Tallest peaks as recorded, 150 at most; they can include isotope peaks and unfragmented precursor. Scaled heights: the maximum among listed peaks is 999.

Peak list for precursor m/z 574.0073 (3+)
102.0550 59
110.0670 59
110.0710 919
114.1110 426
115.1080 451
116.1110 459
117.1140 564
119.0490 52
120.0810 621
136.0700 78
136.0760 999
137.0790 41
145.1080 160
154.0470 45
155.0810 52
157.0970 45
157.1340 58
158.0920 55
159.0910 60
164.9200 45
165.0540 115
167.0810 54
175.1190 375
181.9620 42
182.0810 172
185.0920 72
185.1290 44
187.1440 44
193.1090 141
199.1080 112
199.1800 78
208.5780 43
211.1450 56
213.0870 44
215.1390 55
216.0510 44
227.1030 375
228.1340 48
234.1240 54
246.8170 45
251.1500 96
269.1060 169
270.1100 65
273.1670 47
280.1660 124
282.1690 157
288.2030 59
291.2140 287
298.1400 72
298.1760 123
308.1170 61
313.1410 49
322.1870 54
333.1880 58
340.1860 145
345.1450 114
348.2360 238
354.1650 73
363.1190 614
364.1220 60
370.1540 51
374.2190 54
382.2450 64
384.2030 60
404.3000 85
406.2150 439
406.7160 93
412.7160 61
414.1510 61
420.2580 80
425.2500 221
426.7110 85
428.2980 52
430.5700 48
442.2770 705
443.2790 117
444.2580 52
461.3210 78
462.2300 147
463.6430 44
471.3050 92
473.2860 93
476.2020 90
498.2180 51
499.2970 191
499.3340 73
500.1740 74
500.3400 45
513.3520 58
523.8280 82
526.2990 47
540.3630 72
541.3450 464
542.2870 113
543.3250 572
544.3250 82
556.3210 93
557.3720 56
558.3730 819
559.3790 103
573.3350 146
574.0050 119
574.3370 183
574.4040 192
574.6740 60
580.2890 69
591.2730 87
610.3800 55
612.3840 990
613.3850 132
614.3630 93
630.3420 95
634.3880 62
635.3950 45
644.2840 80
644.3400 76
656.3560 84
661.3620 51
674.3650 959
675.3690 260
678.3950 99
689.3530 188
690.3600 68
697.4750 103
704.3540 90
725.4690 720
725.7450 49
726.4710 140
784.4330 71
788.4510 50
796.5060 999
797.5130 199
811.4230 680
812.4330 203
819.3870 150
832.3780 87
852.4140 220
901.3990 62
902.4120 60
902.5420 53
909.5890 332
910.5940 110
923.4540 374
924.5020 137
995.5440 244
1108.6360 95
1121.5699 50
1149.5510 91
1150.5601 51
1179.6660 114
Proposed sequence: [iTRAQ4plex]-PSLVALALHMTPGLR
How sure: confident
Not ruled out: n/a
Chemical formula: C75[13C]3H134N21[15N]O19S
Calculated monoisotopic mass: 1718.9987 Da
Share of listed intensity explained: 55%
Bond coverage: 10 of 14
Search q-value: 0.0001
Protein match: Dihydroxyacetone phosphate acyltransferase (Gnpat, P98192)
Precursor neutral mass: 1719.000 Da
Order taken from the database: P1-L3, T11-G13
Fragment ions:
| m/z | ion |
|---|---|
| 110.0710 | imm. H |
| 114.1110 | reporter |
| 115.1080 | reporter |
| 116.1110 | reporter |
| 117.1140 | reporter |
| 145.1080 | cleaved tag |
| 155.0810 | internal-PG |
| 157.1340 | internal-AL-CO |
| 158.0920 | y1-NH3 |
| 175.1190 | y1 |
| 185.1290 | internal-AL |
| 199.1080 | internal-TP |
| 251.1500 | internal-LH |
| 269.1060 | internal-HM |
| 270.1100 | internal-HM isotope |
| 288.2030 | y2 |
| 322.1870 | internal-ALH |
| 370.1540 | internal-HMT |
| 406.2150 | y7++ |
| 406.7160 | y7++ isotope |
| 425.2500 | y4-NH3 |
| 442.2770 | b3 |
| 443.2790 | b3 isotope |
| 513.3520 | a4 |
| 523.8280 | b9++ |
| 526.2990 | y5-NH3 |
| 541.3450 | b4 |
| 543.3250 | y5 |
| 544.3250 | y5 isotope |
| 574.0050 | precursor+++ |
| 574.3370 | precursor+++ isotope |
| 574.6740 | precursor+++ 2nd isotope |
| 612.3840 | b5 |
| 613.3850 | b5 isotope |
| 656.3560 | y6-H2O |
| 674.3650 | y6 |
| 675.3690 | y6 isotope |
| 697.4750 | a6 |
| 725.4690 | b6 |
| 726.4710 | b6 isotope |
| 796.5060 | b7 |
| 797.5130 | b7 isotope |
| 811.4230 | y7 |
| 812.4330 | y7 isotope |
| 909.5890 | b8 |
| 910.5940 | b8 isotope |
| 924.5020 | y8 |
| 995.5440 | y9 |
| 1108.6360 | y10 |
| 1179.6660 | y11 |

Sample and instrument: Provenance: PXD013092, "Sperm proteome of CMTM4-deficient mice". The sample under study is from Mus musculus. Conditions of this sample: material: sperm; itraq mix: Cmtm4 knockout and wild type. The peptides come from proteins digested with trypsin. Acquisition instrument: Q Exactive.